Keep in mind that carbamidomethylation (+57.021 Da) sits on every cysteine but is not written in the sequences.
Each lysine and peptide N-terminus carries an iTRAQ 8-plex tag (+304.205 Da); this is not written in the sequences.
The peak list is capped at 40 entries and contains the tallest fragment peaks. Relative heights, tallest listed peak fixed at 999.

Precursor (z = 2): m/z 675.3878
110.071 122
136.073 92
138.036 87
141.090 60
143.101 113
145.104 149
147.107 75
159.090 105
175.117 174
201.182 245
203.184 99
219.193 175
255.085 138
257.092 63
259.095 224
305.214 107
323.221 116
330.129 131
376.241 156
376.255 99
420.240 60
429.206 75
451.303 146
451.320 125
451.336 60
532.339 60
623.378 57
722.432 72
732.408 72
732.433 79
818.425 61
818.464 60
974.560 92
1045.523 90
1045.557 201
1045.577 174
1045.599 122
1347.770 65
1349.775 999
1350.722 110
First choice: ALEAELLMR, probability 90%
PTMs: only the fixed ones
Formula: C52[13C]7H104N15[15N]O17S
Share of listed intensity explained: 28%
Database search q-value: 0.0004
Neutral mass: 1348.761 Da
Residues the ladder does not order: L2-E3, A4-E5, L6-M8
Ions assigned:
parent: 1349.775
y1: 175.117
intact tag: 305.214
b1: 376.255
y6: 732.408
b5: 818.464

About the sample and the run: Sample from Arachis hypogaea. The sample: run type: fraction series; material: shell; extract: high-pH reversed-phase peptide fraction; itraq channels: mixed treatment conditions. The proteins were cleaved with trypsin. Instrument of acquisition: TripleTOF 5600.